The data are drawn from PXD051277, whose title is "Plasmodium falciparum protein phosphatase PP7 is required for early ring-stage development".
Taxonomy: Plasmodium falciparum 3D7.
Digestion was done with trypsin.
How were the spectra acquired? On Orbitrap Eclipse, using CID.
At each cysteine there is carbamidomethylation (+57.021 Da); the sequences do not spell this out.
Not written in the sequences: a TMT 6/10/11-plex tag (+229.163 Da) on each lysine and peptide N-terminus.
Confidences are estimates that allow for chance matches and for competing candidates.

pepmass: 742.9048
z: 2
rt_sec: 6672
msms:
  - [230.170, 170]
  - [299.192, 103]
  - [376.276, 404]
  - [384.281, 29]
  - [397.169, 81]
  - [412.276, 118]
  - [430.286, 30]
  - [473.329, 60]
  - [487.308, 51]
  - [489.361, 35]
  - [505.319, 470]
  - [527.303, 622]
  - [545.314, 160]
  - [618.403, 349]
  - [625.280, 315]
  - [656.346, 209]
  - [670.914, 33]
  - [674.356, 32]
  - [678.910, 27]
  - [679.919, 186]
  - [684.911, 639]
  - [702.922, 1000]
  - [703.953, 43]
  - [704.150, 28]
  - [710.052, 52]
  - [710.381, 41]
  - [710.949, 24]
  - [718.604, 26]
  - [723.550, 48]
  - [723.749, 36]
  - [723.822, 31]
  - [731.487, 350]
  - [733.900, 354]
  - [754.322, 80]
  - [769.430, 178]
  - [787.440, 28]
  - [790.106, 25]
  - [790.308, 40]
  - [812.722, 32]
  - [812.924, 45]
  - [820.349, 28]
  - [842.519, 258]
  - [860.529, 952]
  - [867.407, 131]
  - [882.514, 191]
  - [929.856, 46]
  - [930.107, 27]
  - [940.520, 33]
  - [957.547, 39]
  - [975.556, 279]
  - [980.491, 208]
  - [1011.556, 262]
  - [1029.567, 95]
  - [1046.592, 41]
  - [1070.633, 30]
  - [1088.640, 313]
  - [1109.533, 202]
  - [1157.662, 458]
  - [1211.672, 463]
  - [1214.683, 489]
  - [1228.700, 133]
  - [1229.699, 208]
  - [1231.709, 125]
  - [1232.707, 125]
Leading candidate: IS[+79.9663]DEILEK
Estimated confidence: medium, 70%
Other contenders: none of these - very low, 30%
Precursor neutral mass: 1483.795 Da
Marked peaks: 230.170 = whole tag | 376.276 = y1 | 412.276 = b2-H3PO4 | 487.308 = y2-H2O | 505.319 = y2 | 527.303 = b3-H3PO4 | 618.403 = y3 | 625.280 = b3 | 656.346 = b4-H3PO4 | 731.487 = y4 | 733.900 = p-H2O²⁺ | 754.322 = b4 | 769.430 = b5-H3PO4 | 842.519 = y5-H2O | 860.529 = y5 | 867.407 = b5 | 882.514 = b6-H3PO4 | 957.547 = y6-H2O | 975.556 = y6 | 980.491 = b6 | 1011.556 = b7-H3PO4 | 1109.533 = b7